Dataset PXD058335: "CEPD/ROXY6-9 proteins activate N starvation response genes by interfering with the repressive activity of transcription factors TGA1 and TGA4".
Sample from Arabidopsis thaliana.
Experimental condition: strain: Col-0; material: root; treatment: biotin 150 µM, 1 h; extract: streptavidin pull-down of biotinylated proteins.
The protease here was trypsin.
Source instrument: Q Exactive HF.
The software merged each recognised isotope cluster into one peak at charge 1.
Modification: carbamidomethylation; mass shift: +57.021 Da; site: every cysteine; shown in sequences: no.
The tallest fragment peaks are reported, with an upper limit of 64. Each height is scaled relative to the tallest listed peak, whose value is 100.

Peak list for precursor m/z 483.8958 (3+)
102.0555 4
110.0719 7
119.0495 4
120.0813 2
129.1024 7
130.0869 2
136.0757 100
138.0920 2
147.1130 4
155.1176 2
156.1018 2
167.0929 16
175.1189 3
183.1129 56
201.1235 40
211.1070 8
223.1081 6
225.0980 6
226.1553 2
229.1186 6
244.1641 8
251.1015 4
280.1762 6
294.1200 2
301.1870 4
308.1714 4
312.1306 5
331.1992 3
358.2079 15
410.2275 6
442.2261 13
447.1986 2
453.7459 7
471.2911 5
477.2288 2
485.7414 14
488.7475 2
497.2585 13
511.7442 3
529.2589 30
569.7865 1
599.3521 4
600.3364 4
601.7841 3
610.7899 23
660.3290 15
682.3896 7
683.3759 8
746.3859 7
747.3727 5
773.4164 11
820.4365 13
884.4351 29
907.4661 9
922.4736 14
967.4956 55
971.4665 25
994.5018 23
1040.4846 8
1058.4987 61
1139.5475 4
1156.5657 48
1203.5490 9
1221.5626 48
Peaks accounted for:
| m/z | ion |
|---|---|
| 136.0757 | Imm-Y |
| 201.1235 | a2 |
| 529.2589 | y10^2+ |
| 610.7899 | y11^2+ |
| 660.3290 | y12^2+ |
| 358.2079 | y4 |
| 485.7414 | y9^2+ |
| 442.2261 | y8^2+ |
| 497.2585 | y10-CH4SO^2+ |
| 1203.5490 | y11-NH3 |
| 211.1070 | b2-H2O |
| 244.1641 | y2 |
| 1040.4846 | y10-NH3 |
| 453.7459 | y9-CH4SO^2+ |
| 110.0719 | Imm-H |
| 129.1024 | y1-H2O |
| 746.3859 | y7 |
| 682.3896 | y7-CH4SO |
| 229.1186 | b2 |
| 410.2275 | y8-CH4SO^2+ |
| 471.2911 | y5 |
| 312.1306 | SSH internal |
| 599.3521 | y6 |
| 301.1870 | y3 |
| 102.0555 | a1 |
| 147.1130 | y1 |
| 601.7841 | y11-H2O^2+ |
| 226.1553 | y2-H2O |
| 477.2288 | y9-NH3^2+ |
| 294.1200 | SSH-H2O internal |
| 130.0869 | y1-NH3 |
First choice: EVYSSHM(+15.99)QLGGPK as its M+1 isotope
Estimated probability: 90%
Modifications: oxidation on M7 | Molecular formula: C62H97N17O21S | Monoisotopic mass: 1447.6766 Da | Share of listed intensity explained: 44% | Backbone bonds with an ion: 12 of 12 | Neutral mass: 1448.666 Da (M+1 peak)